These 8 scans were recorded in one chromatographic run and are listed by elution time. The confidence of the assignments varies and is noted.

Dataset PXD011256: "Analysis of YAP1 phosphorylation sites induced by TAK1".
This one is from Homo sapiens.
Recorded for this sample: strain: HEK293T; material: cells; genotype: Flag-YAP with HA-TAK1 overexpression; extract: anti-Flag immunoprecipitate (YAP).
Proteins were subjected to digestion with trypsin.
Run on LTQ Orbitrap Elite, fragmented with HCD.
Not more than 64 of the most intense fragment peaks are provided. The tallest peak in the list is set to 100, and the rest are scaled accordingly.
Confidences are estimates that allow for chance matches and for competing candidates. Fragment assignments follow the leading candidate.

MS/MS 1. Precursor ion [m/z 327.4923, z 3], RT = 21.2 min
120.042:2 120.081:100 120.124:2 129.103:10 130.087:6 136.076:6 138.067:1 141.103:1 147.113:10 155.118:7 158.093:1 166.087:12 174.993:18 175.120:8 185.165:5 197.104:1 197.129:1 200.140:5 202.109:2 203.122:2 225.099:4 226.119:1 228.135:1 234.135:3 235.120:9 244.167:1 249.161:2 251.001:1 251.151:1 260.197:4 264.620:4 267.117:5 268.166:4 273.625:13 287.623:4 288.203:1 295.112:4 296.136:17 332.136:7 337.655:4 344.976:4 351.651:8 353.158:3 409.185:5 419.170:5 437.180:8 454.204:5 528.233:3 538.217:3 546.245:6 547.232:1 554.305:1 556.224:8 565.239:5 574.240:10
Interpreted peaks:
120.08,imm. F
166.09,y1+
197.10,internal SH-CO
225.10,internal SH
235.12,b2+
287.62,b5++
332.14,b3-H2O+
351.65,b6++
353.16,internal SHQ
409.19,a4+
419.17,b4-H2O+
437.18,b4+
546.25,a5+
556.22,b5-H2O+
565.24,internal PDSHQ
574.24,b5+
Peptide call: HPDSHQLF, probability 0.95
Observed mass: 979.455 Da
Termini: one end was not made by the enzyme
Order not fixed by the main ion series: H1-P2, D3-S4

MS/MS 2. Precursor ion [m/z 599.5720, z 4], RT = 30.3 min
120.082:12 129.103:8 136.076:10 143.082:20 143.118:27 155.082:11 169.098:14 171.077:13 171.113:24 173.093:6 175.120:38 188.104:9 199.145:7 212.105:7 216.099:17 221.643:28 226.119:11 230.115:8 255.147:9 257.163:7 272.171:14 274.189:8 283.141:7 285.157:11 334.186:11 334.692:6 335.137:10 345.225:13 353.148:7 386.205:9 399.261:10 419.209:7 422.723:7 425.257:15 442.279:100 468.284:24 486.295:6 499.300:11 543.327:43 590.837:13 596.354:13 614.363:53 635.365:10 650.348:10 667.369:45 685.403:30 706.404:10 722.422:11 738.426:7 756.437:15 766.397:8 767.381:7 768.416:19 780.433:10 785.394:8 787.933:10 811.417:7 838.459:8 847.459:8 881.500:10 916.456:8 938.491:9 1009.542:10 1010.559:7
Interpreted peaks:
143.08,internal AA
143.12,a2+
155.08,internal GP
169.10,internal PA
171.11,b2+
173.09,internal AT
175.12,y1+
188.10,internal NT-CO
212.11,internal TQ-H2O
216.10,internal NT
221.64,y4++
230.12,internal TQ
257.16,a3+
272.17,y5++
274.19,y2+
285.16,b3+
334.69,y7-NH3++
345.23,y3+
386.21,b4+
425.26,y4-NH3+
442.28,y4+
543.33,y5+
596.35,y6-H2O+
614.36,y6+
685.40,y7+
722.42,y16-H2O++
738.43,y8-H2O+
756.44,y8+
787.93,y17-H2O++
811.42,b17-H2O++
838.46,y18-H2O++
847.46,y18++
Peptide call: VANTSTQTMGPR[Methyl]PAAAAAAATPAVR, probability 0.75
Observed mass: 2394.259 Da

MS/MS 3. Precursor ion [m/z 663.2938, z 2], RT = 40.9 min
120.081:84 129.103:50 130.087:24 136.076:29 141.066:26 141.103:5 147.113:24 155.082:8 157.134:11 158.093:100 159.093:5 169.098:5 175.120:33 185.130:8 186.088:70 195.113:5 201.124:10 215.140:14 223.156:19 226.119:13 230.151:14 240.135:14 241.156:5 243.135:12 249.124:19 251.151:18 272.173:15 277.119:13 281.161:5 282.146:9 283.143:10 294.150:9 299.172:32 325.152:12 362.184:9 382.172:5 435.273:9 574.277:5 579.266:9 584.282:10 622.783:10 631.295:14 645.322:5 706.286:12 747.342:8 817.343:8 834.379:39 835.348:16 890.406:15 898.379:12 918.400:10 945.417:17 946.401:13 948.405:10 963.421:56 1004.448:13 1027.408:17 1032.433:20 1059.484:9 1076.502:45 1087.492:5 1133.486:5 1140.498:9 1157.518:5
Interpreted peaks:
120.08,imm. F
129.10,y1-H2O+
130.09,y1-NH3+
136.08,imm. Y
147.11,y1+
158.09,a2+
186.09,b2+
230.15,y2-CH4SO+
277.12,y2-NH3+
281.16,b3-H2O+
282.15,b3-NH3+
294.15,y2+
299.17,b3+
631.30,precursor-CH4SO++
890.41,a8+
918.40,b8+
963.42,y8-CH4SO+
1004.45,a9+
1027.41,y8+
1032.43,b9+
1076.50,y9-CH4SO+
1140.50,y9+
Peptide call: NALESYAFNM[Oxidation]K plus a sodium ion in place of a proton (+21.982 Da), site not determined, probability 0.90
Observed mass: 1324.573 Da

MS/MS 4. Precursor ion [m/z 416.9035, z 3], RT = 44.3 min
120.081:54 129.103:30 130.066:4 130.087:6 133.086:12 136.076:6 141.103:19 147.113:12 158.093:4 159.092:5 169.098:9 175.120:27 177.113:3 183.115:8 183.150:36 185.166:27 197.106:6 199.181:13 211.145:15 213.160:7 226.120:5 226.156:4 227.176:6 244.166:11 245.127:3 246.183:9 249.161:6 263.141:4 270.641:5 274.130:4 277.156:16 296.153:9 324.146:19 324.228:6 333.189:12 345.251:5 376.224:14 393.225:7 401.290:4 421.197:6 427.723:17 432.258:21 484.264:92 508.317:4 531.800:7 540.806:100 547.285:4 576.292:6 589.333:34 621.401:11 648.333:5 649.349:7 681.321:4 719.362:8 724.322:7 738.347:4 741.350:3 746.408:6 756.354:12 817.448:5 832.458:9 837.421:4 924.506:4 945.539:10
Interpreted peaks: none
Peptide call: not identified
Observed mass: 1247.689 Da

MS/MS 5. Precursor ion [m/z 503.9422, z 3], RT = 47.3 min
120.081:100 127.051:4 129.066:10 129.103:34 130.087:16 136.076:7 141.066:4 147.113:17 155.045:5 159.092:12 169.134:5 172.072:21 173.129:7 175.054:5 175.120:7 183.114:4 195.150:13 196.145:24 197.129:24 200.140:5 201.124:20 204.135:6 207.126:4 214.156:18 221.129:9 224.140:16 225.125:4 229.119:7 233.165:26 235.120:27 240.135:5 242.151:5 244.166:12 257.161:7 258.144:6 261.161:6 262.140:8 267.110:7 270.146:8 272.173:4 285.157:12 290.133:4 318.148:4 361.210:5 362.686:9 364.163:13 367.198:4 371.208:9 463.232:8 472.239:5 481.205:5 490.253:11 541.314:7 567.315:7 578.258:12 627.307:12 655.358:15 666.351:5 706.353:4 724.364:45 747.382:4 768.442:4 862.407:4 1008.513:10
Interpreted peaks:
120.08,imm. F
129.10,y1-H2O+
130.09,y1-NH3+
147.11,y1+
172.07,internal GN
201.12,internal EV-CO
207.13,internal PH-CO
214.16,a2+
224.14,b2-H2O+
225.13,b2-NH3+
229.12,internal EV
233.17,internal LF-CO
235.12,internal PH
242.15,b2+
261.16,internal LF
262.14,y2+
267.11,internal HE
285.16,internal IGN
361.21,y3+
362.69,y6++
364.16,internal PHE
371.21,b3-H2O+
463.23,internal PHEV
472.24,y4-H2O+
481.21,internal HEVD
490.25,y4+
541.31,b5-H2O+
578.26,internal PHEVD
627.31,y5+
655.36,b6-H2O+
706.35,y6-H2O+
724.36,y6+
768.44,b7-H2O+
1008.51,y9+
Peptide call: QLFIGNLPHEVDK, probability 0.99
Observed mass: 1508.805 Da
Termini: one end was not made by the enzyme
Order not fixed by the main ion series: Q1-L2, F3-I4, G5-L7

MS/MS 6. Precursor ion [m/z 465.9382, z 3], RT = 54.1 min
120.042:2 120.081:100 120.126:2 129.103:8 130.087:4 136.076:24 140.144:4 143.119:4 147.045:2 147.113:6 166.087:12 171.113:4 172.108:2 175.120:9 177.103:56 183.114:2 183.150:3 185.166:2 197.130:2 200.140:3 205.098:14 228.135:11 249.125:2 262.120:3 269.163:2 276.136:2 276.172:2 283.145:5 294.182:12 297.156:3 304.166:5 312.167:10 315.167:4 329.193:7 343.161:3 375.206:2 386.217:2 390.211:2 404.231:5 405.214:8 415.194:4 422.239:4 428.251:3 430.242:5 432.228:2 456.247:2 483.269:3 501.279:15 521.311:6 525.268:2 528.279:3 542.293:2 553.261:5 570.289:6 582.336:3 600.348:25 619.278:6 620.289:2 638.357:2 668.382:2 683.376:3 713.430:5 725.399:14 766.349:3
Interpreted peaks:
143.12,a2+
171.11,b2+
175.12,y1+
312.17,y3-NH3+
315.17,a4+
329.19,y3+
343.16,b4+
428.25,a5+
430.24,y4+
456.25,b5+
483.27,y5-H2O+
501.28,y5+
542.29,a6+
553.26,b6-NH3+
570.29,b6+
582.34,y6-H2O+
600.35,y6+
683.38,b7+
713.43,y7+
Peptide call: LGN[Deamidated]GINIIVATPGR, probability 0.95
Observed mass: 1394.793 Da
Order not fixed by the main ion series: L1-G2, N3-G4, P12-G13

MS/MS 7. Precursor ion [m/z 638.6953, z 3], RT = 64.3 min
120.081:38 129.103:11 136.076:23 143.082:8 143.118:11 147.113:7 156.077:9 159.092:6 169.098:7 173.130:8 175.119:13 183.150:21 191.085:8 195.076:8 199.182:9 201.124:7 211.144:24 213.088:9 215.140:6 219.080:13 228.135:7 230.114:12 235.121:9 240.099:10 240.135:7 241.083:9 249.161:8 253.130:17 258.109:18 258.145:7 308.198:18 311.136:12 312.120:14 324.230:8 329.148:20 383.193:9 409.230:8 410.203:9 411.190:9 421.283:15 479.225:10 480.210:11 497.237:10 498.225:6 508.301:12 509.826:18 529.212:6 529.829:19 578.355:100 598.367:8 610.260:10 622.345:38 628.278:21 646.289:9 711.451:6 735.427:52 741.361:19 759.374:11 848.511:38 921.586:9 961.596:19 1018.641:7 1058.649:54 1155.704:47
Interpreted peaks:
156.08,y1+
183.15,internal IP-CO
191.09,internal SM-CO
211.14,internal IP
219.08,internal SM
228.14,internal LN
230.11,a2+
235.12,y2-H2O+
240.10,b2-H2O+
240.14,internal AVS-H2O
241.08,b2-NH3+
253.13,y2+
258.11,b2+
258.15,internal AVS
308.20,internal IPP
311.14,b3-H2O+
312.12,b3-NH3+
324.23,internal PLL
329.15,b3+
409.23,y3+
410.20,b4-H2O+
411.19,b4-NH3+
421.28,internal IPPL
497.24,b5-H2O+
498.23,b5-NH3+
508.30,y4+
529.83,y9++
578.36,y10++
622.35,y5+
628.28,b6-H2O+
646.29,b6+
735.43,y6+
741.36,b7-H2O+
759.37,b7+
848.51,y7+
961.60,y8+
1058.65,y9+
1155.70,y10+
Peptide call: QEAVSMIPPLLLNVRPH, probability 0.99
Observed mass: 1913.064 Da
Termini: one end was not made by the enzyme
Order not fixed by the main ion series: Q1-E2, V4-M6

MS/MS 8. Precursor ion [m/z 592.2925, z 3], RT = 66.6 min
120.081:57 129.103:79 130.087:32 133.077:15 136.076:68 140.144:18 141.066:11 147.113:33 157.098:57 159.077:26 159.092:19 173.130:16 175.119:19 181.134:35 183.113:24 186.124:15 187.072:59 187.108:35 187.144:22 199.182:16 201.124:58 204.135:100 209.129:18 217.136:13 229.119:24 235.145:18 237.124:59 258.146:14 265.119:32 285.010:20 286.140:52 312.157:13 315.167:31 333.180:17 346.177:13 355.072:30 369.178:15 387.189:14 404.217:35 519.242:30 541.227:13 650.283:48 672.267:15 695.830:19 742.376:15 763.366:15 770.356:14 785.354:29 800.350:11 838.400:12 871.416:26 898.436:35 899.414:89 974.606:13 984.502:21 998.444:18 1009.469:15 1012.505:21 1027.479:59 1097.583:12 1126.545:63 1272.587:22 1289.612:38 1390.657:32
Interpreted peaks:
129.10,a2+
130.09,y1-NH3+
136.08,imm. Y
147.11,y1+
157.10,b2+
159.08,internal GE-CO
173.13,internal VT-CO
183.11,internal VT-H2O
186.12,y2-H2O+
187.07,internal GE
187.11,y2-NH3+
201.12,internal VT
204.14,y2+
229.12,internal EV
237.12,internal TY-CO
258.15,a3+
265.12,internal TY
286.14,b3+
315.17,y3-H2O+
333.18,y3+
387.19,y4-NH3+
404.22,y4+
519.24,y5+
650.28,y6+
695.83,y12++
763.37,y7+
838.40,y15++
871.42,a8+
899.41,b8+
984.50,a9+
1009.47,y9-H2O+
1012.51,b9+
1027.48,y9+
1126.55,y10+
1272.59,y11-NH3+
1289.61,y11+
1390.66,y12+
Peptide call: VGEVTYVELLMDAEGK plus a sodium ion in place of a proton (+21.982 Da), site not determined, probability 0.90
Observed mass: 1773.856 Da